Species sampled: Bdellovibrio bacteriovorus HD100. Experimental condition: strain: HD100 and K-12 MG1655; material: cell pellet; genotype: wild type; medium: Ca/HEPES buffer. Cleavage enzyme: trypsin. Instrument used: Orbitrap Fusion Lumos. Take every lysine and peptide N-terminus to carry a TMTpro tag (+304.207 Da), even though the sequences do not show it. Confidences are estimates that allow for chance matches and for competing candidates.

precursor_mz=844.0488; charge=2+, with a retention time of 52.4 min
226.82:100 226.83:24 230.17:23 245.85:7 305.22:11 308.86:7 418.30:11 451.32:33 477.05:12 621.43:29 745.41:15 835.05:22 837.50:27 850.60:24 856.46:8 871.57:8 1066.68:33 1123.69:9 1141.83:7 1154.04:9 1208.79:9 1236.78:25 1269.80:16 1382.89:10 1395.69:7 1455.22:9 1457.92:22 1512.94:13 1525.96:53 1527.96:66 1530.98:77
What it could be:
#1 LKSEGIK | highly likely
Formula: C58[13C]21H138N12[15N]6O20; Theoretical neutral mass: 1686.0861 Da; Intensity explained: 34%; Backbone bonds with an ion: 5 of 6; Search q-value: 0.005; Protein: Probable transaldolase (tal, Q6MRM6); Location: 97-103; Measured neutral mass: 1686.083 Da; Order not fixed by the main ion series: S3-E4
Marked peaks:
  305.22 cleaved tag
  418.30 b1
  451.32 y1
  621.43 y3
  835.05 precursor-H2O^2+
  837.50 y5
  850.60 b2
  1066.68 b4
  1123.69 b5
  1208.79 a6
  1236.78 b6
  1269.80 y6